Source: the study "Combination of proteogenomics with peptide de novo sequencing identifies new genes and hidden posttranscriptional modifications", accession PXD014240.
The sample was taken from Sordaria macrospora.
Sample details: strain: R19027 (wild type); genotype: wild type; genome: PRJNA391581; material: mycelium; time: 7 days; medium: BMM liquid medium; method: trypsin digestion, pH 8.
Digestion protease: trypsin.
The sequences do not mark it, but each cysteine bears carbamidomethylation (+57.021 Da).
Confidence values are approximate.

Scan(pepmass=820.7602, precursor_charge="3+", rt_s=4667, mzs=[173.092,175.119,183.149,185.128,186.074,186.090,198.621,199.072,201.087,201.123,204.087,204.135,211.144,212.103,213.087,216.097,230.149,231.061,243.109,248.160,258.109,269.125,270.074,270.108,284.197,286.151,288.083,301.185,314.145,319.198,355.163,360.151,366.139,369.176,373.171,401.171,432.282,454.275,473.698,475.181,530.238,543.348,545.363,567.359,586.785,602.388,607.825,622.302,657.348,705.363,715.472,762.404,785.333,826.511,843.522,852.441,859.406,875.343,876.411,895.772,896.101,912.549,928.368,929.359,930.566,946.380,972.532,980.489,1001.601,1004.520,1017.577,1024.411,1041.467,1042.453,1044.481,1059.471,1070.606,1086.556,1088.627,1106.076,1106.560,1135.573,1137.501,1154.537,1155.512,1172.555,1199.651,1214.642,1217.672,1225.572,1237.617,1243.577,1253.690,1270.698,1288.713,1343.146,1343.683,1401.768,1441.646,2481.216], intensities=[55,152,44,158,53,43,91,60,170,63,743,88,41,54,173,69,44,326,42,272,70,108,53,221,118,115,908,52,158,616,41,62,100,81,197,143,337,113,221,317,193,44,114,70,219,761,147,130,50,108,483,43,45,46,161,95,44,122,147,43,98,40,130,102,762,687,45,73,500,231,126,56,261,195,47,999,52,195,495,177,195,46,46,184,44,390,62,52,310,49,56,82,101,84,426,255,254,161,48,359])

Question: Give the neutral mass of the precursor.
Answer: Subtract 1.00728 from the m/z and multiply the result by 3: 2459.259 Da.

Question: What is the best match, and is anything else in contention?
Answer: GAGGASSGSENALLAESASQLGLIATK (99%)

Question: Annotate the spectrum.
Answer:
ion	m/z
AT internal	173.092
AL internal	185.128
b(3)	186.090
AE internal	201.087
SQ internal	216.097
y(2)-18	230.149
b(4)	243.109
y(2)	248.160
LGL internal	284.197
a(5)	286.151
y(3)-18	301.185
b(5)	314.145
y(3)	319.198
b(6)	401.171
y(4)	432.282
y(5)	545.363
y(6)	602.388
y(7)	715.472
y(8)-17	826.511
y(8)	843.522
b(11)	875.343
y(9)-18	912.549
b(12)-18	928.368
b(12)-17	929.359
y(9)	930.566
b(12)	946.380
y(10)	1001.601
b(13)-18	1041.467
b(13)-17	1042.453
b(13)	1059.471
y(11)-18	1070.606
y(11)	1088.627
b(14)-18	1154.537
b(14)-17	1155.512
b(14)	1172.555
y(12)-18	1199.651
y(12)	1217.672
b(15)-18	1225.572
b(15)	1243.577
y(13)-18	1270.698
y(13)	1288.713
b(17)-18	1441.646